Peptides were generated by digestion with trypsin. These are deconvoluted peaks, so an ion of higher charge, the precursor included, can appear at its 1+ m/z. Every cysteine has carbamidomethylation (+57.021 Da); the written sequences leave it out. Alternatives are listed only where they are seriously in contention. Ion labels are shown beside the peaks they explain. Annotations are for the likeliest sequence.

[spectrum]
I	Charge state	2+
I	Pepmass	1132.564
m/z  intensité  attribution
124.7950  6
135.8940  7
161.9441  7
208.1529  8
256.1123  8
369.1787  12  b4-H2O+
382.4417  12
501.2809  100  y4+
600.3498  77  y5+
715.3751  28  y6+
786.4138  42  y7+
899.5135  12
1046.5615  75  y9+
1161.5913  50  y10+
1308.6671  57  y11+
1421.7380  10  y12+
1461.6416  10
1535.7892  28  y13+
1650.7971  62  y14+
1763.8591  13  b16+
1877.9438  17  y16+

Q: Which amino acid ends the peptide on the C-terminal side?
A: Arginine, symbol R.

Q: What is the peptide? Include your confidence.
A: AESVNLDNLFDFLADVPTQR
Confidence: confident

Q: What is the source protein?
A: Myosin-I heavy chain isoform X1 (LOC118275869, A0A9R0EQR9, Spodoptera frugiperda), residues 841 to 860 (other genes whose proteins hold it: 2).

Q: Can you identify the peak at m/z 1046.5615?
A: The peak at m/z 1046.5615 is assigned to y9+, which represents the last 9 residues (FLADVPTQR), charge 1+.